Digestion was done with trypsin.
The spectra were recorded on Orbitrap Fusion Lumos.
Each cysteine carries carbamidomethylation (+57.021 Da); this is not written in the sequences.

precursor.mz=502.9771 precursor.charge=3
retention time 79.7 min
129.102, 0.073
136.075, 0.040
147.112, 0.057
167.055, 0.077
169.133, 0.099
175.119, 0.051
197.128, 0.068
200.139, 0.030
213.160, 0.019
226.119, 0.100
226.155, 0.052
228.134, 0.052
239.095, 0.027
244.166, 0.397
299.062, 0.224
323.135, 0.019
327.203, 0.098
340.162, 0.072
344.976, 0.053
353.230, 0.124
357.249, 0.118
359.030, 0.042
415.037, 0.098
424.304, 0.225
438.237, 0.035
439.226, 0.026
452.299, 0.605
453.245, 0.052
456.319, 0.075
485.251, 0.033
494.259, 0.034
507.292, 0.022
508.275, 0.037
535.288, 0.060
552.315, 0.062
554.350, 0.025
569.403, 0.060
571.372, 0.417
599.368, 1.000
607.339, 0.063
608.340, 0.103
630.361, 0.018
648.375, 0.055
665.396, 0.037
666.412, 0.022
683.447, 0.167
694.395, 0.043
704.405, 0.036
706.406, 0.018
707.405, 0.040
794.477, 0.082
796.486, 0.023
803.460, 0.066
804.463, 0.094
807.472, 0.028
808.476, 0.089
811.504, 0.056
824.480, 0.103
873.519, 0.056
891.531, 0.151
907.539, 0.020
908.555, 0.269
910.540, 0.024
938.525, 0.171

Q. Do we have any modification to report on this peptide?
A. No.

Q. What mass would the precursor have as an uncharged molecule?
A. 1505.909 Da, calculated as (m/z − 1.00728) × 3.

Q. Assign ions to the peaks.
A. y1 +K at 147.11; y2 +P at 244.17; y3 +L at 357.25; y4 +V at 456.32; y5 +L at 569.40; y6 +N at 683.45; y7 +Q at 811.50; y8 +P at 908.56; b3 +RPV at 353.23; b4 +V at 452.30; b5 +F at 599.37; b7 +PQ at 824.48; b8 +N at 938.53; y1-H2O at 129.10; y2-H2O at 226.16; y7-NH3 at 794.48; y8-NH3 at 891.53; a4 at 424.30; a5 at 571.37; a7 at 796.49; internal PV-CO at 169.13; internal PV at 197.13; internal NL-CO at 200.14; internal LV at 213.16; internal PQ at 226.12; internal NL at 228.13; internal NLV at 327.20; internal PQN at 340.16; internal PQNL at 453.25; internal PQNLV at 552.32; internal PQNLVL at 665.40

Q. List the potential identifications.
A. {"RPVVFPQNLVLPK": "confident, 99%"}

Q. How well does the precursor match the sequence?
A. Error in ppm: +0.8 (calculated m/z 502.9767).

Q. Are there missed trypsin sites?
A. No, none.

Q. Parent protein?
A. Hemocyanin C-terminal domain-containing protein (g.21748, A0A1B6F5E8, Cuerna arida), residues 181 to 193.